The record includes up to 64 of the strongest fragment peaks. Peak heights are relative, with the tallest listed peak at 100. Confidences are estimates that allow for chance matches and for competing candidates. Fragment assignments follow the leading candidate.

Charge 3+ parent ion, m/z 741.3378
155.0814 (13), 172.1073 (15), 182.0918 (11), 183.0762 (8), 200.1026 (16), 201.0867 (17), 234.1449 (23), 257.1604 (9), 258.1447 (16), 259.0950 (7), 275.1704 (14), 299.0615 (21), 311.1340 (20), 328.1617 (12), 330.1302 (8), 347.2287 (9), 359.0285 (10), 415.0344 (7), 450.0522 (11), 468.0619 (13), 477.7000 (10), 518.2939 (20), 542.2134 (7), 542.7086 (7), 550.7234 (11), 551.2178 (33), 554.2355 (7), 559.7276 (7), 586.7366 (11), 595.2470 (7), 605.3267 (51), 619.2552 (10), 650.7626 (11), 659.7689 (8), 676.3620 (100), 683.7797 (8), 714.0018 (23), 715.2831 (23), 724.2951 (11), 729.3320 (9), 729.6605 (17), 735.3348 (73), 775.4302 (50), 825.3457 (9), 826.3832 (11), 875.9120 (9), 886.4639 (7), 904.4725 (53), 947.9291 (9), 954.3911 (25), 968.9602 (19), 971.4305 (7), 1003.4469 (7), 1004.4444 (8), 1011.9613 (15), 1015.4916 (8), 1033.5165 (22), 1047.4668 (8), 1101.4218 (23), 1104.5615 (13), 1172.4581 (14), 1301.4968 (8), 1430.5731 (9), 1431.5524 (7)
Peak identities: y(7) at 676.36, prec-H2O 3+ at 735.33, y(9) at 904.47, y(6) at 605.33, y(8) at 775.43, b(9)-NH3 2+ at 551.22, b(8)-NH3 at 954.39, b(12)-H2O 2+ at 715.28, b(9)-NH3 at 1101.42, y(2) at 234.14, y(10) at 1033.52, y(5) at 518.29, b(3)-NH3 at 311.13, AE internal at 201.09, b(2) at 200.10, VAS internal at 258.14, y(18) 2+ at 1011.96, a(2) at 172.11, b(10)-NH3 at 1172.46, y(11) at 1104.56, b(3) at 328.16, b(12) 2+ at 724.30, b(11)-H2O 2+ at 650.76, b(2)-H2O at 182.09, b(9)-H2O 2+ at 550.72, b(10)-NH3 2+ at 586.74, y(15) 2+ at 826.38, b(8)-NH3 2+ at 477.70, y(17) 2+ at 947.93, y(3) at 347.23, b(7)-NH3 at 825.35, b(11) 2+ at 659.77, y(19) 2+ at 1047.47, AEE internal at 330.13, b(11)-NH3 at 1301.50, b(2)-NH3 at 183.08, EE internal at 259.10, b(9) 2+ at 559.73, y(9)-H2O at 886.46, b(10) 2+ at 595.25, y(18)-NH3 2+ at 1003.45
Assignment: QAQQDRDEM(ox)AEEVASGNLSK 99%
Modifications: oxidation on M9 | Elemental formula: C87H144N28O38S | Monoisotopic mass: 2220.9917 Da | Precursor mass error: -0.1 ppm | Share of listed intensity explained: 76% | Backbone bonds with an ion: 13 of 19 | Protein match: Myosin-14 (Myh14, Q6URW6) | Location: 1726-1745 | Organism: Mus musculus | Precursor neutral mass: 2220.992 Da | Residues whose order the peaks leave open: Q4-D5, R6-M9, G16-N17, S19-K20

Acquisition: Species listed for the study: Bos taurus and Mus musculus. The sample: material: lung tissue; extract: DCP-Bio1 pull-down of cysteine-sulfenylated proteins. Proteins were proteolysed with trypsin. The mass spectrometer was Q Exactive Plus.